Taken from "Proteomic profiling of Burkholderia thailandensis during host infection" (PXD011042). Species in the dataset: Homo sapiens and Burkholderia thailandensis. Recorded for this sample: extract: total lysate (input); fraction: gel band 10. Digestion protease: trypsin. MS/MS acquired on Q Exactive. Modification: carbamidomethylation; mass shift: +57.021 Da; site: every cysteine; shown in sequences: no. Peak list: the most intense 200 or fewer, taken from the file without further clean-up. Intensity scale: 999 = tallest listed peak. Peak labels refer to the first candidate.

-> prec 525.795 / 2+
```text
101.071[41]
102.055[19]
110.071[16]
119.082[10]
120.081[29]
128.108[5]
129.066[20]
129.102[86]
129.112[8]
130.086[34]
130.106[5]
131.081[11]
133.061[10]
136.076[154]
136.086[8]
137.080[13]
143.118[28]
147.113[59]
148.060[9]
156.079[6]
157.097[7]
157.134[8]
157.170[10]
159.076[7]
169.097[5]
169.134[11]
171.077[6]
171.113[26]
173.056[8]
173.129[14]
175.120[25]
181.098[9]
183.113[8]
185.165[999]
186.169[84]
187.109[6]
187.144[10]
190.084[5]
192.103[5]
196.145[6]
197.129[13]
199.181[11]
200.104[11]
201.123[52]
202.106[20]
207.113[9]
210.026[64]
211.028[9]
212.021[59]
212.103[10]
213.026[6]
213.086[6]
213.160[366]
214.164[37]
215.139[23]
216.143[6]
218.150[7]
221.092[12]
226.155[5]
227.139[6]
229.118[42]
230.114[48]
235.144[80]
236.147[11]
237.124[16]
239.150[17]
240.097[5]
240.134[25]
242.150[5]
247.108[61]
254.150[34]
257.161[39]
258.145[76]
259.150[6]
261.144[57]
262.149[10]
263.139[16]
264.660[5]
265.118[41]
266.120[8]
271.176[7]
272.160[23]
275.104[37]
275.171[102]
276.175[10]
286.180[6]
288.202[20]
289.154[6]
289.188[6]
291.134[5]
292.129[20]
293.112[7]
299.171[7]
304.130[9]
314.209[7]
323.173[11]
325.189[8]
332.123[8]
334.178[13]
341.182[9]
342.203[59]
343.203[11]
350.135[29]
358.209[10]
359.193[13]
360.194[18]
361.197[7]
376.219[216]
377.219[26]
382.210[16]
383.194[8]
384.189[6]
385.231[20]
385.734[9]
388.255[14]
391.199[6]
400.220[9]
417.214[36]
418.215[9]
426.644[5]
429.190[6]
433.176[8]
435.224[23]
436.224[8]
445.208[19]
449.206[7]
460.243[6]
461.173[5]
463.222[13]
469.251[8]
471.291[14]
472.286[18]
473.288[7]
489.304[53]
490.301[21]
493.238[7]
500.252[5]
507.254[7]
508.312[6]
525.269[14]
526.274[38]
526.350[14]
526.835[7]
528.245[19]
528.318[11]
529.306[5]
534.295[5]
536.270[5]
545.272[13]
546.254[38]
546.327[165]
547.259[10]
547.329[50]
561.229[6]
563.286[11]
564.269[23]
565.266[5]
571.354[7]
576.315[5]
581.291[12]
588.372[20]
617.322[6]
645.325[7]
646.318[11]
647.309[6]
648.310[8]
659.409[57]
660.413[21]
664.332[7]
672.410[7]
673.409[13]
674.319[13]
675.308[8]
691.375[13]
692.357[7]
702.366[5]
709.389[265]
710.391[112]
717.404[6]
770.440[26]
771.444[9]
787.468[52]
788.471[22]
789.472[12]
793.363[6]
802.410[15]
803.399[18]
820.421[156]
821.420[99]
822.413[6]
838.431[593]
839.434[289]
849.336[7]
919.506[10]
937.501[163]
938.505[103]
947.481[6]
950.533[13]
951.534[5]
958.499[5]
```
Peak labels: [(101.071, "imm. Q"), (102.055, "imm. E"), (129.102, "y1-18"), (130.086, "y1-17"), (130.106, "y1-18 isotope"), (136.076, "imm. Y"), (137.080, "imm. Y isotope"), (143.118, "int(GL-28)"), (147.113, "y1"), (171.113, "int(GL)"), (185.165, "a2"), (186.169, "a2 isotope"), (187.144, "int(LT-28)"), (197.129, "int(LT-18)"), (201.123, "int(VE-28)"), (212.103, "int(TQ-18)"), (213.160, "b2"), (214.164, "b2 isotope"), (215.139, "int(LT)"), (216.143, "int(LT) isotope"), (221.092, "int(YG)"), (229.118, "int(VE)"), (230.114, "int(TQ)"), (254.150, "int(GLT-18)"), (257.161, "y2-18"), (258.145, "y2-17"), (259.150, "y2-17 isotope"), (264.660, "y5-18^2+"), (265.118, "int(EY-28)"), (266.120, "int(EY-28) isotope"), (272.160, "int(GLT)"), (275.104, "int(EY-18)"), (275.171, "y2"), (276.175, "y2 isotope"), (293.112, "int(EY)"), (314.209, "a3"), (332.123, "int(EYG-18)"), (334.178, "int(YGL)"), (342.203, "b3"), (343.203, "b3 isotope"), (350.135, "int(EYG)"), (358.209, "y3-18"), (359.193, "y3-17"), (376.219, "y3"), (377.219, "y3 isotope"), (400.220, "int(GLTQ)"), (435.224, "int(YGLT)"), (436.224, "int(YGLT) isotope"), (449.206, "int(VEYG)"), (463.222, "int(EYGL)"), (469.251, "y8^2+"), (471.291, "y4-18"), (489.304, "y4"), (528.318, "y5-18"), (546.327, "y5"), (547.329, "y5 isotope"), (691.375, "y6-18"), (692.357, "y6-17"), (709.389, "y6"), (710.391, "y6 isotope"), (820.421, "y7-18"), (821.420, "y7-18 isotope"), (838.431, "y7"), (839.434, "y7 isotope"), (937.501, "y8"), (938.505, "y8 isotope")]
Putative IDs:
1) IVEYGLTQK - confident
Modifications: none; Intensity explained: 74%; Bonds covered: 8 of 8; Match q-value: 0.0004; Source protein: H-NS histone family protein (C7S16_4485, A0AAW9CLY8); Residues: 27-35; Organism: Burkholderia thailandensis; Precursor neutral mass: 1049.575 Da; Residues the ladder does not order: none